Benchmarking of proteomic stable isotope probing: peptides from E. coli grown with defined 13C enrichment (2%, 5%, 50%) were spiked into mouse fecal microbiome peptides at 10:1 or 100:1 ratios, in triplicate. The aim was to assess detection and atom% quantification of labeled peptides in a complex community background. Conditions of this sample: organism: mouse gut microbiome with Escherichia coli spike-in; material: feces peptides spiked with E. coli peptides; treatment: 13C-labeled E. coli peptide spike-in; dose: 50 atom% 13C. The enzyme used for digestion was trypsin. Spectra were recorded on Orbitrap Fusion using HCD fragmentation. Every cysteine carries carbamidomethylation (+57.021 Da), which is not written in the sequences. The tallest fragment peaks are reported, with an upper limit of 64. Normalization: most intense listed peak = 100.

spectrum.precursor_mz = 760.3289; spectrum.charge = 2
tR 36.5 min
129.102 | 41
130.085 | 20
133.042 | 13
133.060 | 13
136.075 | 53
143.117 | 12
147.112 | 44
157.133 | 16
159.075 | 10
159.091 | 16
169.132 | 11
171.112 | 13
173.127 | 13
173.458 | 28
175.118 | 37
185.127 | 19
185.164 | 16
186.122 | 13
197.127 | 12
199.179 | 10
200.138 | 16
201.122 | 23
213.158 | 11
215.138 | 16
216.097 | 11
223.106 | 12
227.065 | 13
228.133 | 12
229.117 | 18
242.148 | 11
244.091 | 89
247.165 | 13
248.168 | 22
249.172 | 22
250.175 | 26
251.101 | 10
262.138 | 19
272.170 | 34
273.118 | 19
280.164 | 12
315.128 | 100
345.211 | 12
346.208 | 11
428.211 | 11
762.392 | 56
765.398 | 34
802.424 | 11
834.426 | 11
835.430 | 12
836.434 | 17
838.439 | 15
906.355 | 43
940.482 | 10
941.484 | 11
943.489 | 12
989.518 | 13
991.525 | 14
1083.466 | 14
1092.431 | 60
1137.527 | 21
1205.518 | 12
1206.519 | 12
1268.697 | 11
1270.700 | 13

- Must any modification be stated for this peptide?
  No, there is none to report.

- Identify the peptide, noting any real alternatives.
  DQALWSECEEPR
Assignment confidence: secure

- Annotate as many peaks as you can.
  {"315.128": "b3", "244.091": "b2", "1092.431": "y8", "906.355": "y7", "175.118": "y1", "272.170": "y2", "159.091": "immonium W", "227.065": "b2-17", "133.042": "immonium C(cam)", "1206.519": "y9 M+1", "1205.518": "y9", "216.097": "a2", "428.211": "b4"}

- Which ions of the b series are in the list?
  b2, b3 and b4.

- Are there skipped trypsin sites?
  Missed sites: 0.